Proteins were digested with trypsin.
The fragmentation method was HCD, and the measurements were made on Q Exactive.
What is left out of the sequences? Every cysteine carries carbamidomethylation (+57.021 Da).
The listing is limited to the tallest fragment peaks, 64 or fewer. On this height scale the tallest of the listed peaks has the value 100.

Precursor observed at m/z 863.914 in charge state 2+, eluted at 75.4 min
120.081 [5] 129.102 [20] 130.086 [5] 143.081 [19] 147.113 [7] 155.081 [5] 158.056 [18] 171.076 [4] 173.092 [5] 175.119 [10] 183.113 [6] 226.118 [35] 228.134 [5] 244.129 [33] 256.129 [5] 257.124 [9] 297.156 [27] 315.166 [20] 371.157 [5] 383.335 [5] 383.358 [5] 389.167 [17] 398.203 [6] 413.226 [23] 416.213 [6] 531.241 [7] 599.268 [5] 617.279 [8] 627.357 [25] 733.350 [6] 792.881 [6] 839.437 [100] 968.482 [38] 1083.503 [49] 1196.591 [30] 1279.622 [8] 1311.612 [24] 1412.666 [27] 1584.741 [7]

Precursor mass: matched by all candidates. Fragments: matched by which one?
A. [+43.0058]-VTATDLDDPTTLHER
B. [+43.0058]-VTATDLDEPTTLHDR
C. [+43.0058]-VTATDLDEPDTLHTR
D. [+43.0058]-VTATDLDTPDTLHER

C. b and y ions with a match: 13 for A, 14 for B, 16 for C and 13 for D.

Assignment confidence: 85%
Matched peaks: y1 +R at 175.119, y3 +HT at 413.226, y5 +TL at 627.357, y7 +PD at 839.437, y8 +E at 968.482, y9 +D at 1083.503, y10 +L at 1196.591, y11 +D at 1311.612, y12 +T at 1412.666, y14 +TA at 1584.741, y14^2 at 792.881, b1 +[+43.0058]-V at 143.081, b2 +T at 244.129, b3 +A at 315.166, b4 +T at 416.213, b5 +D at 531.241, y13-H2O^2 at 733.350, b2-H2O at 226.118, b3-H2O at 297.156, b4-H2O at 398.203, internal TA-H2O at 155.081, internal TA at 173.092, internal TATD at 389.167